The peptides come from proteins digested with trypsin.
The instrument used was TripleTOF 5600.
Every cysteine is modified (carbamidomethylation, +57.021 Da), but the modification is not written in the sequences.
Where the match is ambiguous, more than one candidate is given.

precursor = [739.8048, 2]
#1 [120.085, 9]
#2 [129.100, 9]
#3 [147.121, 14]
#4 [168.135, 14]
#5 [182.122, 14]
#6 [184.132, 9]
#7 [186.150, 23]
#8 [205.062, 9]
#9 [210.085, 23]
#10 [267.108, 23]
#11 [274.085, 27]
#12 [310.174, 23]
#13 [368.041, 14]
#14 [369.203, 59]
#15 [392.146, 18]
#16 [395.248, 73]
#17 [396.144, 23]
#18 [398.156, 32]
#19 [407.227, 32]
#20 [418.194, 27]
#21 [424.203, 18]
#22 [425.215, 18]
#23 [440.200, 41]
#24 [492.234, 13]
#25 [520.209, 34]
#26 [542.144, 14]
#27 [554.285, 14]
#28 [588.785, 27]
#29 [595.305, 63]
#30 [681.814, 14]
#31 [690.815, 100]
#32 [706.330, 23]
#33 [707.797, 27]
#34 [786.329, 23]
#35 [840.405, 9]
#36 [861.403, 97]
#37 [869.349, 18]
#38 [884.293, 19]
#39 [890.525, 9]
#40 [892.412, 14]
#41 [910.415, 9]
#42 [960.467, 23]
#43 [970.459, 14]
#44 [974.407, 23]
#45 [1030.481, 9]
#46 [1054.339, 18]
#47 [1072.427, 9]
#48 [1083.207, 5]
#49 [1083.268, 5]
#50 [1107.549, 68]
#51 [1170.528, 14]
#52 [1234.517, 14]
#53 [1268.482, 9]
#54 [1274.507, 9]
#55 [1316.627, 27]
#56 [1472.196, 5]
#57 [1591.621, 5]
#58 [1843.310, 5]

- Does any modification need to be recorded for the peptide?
  Yes, it has oxidation on M2 and phosphorylation on S3.

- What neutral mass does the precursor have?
  1477.595 Da. Working: subtract the proton mass 1.00728 from the m/z, then multiply by 2.

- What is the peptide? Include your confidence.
  GM[Oxidation]S[Phospho]FVHETSPYK
P(correct): 0.99
Also possible: -

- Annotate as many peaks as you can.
  310.174 (y2 +YK), 407.227 (y3 +P), 595.305 (y5 +TS), 861.403 (y7 +HE), 960.467 (y8 +V), 1107.549 (y9 +F), 205.062 (b2 +GM[Oxidation]), 884.293 (b7), 129.100 (y1-H2O), 706.330 (y6-H2O), 588.785 (y10-H3PO4 2+), 274.085 (b3-H3PO4), 786.329 (b7-H3PO4), 974.407 (b9-H3PO4), 1234.517 (b11-H3PO4), 1268.482 (b11-CH4SO), 690.815 (p-H3PO4 2+), 707.797 (p-CH4SO 2+), 267.108 (int. HE)

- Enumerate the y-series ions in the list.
  y2, y3, y5, y7, y8 and y9.